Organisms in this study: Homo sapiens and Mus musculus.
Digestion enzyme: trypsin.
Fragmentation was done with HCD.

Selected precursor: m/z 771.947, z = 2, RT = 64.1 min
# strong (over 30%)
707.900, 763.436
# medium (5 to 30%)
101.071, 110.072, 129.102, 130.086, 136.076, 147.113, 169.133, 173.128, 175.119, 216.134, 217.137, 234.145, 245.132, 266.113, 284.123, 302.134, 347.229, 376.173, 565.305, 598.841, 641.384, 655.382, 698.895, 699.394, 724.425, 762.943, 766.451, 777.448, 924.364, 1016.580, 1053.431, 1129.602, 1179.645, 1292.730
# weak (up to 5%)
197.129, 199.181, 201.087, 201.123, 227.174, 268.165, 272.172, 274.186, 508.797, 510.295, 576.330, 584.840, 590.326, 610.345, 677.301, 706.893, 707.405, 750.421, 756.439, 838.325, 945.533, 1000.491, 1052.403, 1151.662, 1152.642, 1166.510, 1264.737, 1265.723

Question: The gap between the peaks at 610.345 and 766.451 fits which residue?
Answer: A difference of 156.106 is observed; it matches arginine (R), residue mass 156.101.

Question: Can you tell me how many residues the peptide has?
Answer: Length: 13 residues.

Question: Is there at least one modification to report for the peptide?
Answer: None to report.

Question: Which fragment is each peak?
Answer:
  129.10 y(1)-H2O
  130.09 y(1)-NH3
  136.08 immonium Y
  147.11 y(1)
  216.13 y(2)-H2O
  234.15 y(2)
  268.17 b(3)
  347.23 y(3)
  508.80 b(9)-NH3++
  510.30 y(4)
  590.33 b(10)-NH3++
  598.84 b(10)++
  610.35 b(5)
  655.38 b(11)++
  698.90 b(12)++
  699.39 b(12)++ M+1
  706.89 y(12)-NH3++
  762.94 precursor-H2O++
  763.44 precursor-NH3++
  766.45 b(6)
  777.45 y(7)
  945.53 b(8)-NH3
  1016.58 b(9)-NH3
  1179.65 b(10)-NH3
  1292.73 b(11)-NH3

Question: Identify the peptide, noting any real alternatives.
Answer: LGPWRRPVAYLSK
Posterior probability: 99%

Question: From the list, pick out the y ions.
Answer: y1, y2, y3, y4 and y7.

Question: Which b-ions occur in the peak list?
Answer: b3, b5, b6, b10, b11 and b12.

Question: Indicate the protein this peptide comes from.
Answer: Gag-Pol polyprotein (gag-pro-pol, G4V4Z1, Mus musculus), residues 1042 to 1054 (shared; other genes: 8).